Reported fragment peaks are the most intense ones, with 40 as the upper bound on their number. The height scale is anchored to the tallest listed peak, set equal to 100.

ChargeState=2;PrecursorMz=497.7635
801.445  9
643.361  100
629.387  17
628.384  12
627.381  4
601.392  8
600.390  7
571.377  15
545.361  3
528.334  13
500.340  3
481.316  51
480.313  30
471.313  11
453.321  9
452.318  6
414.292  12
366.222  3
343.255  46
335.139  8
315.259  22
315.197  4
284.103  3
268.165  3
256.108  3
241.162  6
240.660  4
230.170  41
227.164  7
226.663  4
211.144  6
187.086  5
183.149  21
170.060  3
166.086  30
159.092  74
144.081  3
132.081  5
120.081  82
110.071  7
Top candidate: [TMT6plex]-LAGGDWF (prob. 99%)
Chemical formula: C45[13C]4H68N9[15N]O12; Intensity explained: 62%; Cleavages seen: 6 of 6; Neutral mass: 993.512 Da; Order not shown by the fragments: none
What each peak is: imm. F = 120.081 | imm. W = 159.092 | y1 = 166.086 | intact tag = 230.170 | a1 = 315.259 | b1 = 343.255 | b2 = 414.292 | b3 = 471.313 | a4 = 500.340 | b4 = 528.334 | b5 = 643.361

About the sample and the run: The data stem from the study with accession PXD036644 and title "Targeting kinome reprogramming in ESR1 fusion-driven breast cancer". The study covers Homo sapiens and Mus musculus. Sample conditions: material: patient-derived xenograft tumor; clinical group: ER-positive breast cancer; fraction: 05. Proteins were subjected to digestion with trypsin. Instrument = LTQ Orbitrap; fragmentation = HCD.